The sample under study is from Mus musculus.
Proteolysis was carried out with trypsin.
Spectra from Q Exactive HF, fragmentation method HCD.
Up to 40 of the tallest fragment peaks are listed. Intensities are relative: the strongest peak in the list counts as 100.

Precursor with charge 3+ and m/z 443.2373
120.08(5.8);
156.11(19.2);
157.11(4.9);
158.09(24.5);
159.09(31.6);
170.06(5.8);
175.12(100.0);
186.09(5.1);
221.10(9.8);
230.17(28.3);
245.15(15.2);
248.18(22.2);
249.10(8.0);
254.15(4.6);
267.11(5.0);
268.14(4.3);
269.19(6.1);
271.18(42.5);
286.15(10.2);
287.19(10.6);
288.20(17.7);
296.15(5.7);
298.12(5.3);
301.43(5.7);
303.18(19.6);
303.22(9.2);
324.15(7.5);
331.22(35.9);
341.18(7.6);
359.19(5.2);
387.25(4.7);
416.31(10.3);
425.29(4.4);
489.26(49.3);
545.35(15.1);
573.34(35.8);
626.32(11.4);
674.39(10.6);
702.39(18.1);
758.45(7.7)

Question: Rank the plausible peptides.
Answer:
* [+229.1629]-TLEEHWQR (prob. 99%)

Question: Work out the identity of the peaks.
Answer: [(157.11, "y1-H2O+"), (158.09, "y1-NH3+"), (159.09, "Imm-W"), (175.12, "y1+"), (230.17, "whole tag"), (249.10, "int EH-H2O"), (267.11, "int EH"), (286.15, "y2-NH3+"), (296.15, "int HW-CO"), (303.18, "y2+"), (303.22, "a1+"), (324.15, "int HW"), (331.22, "b1+"), (416.31, "a2+"), (489.26, "y3+"), (545.35, "a3+"), (573.34, "b3+"), (626.32, "y4+"), (674.39, "a4+"), (702.39, "b4+")]

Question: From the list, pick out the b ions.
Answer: b1, b3 and b4.

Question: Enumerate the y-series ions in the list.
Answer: y1, y2, y3 and y4.

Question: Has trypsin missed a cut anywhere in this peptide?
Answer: Missed sites: 0.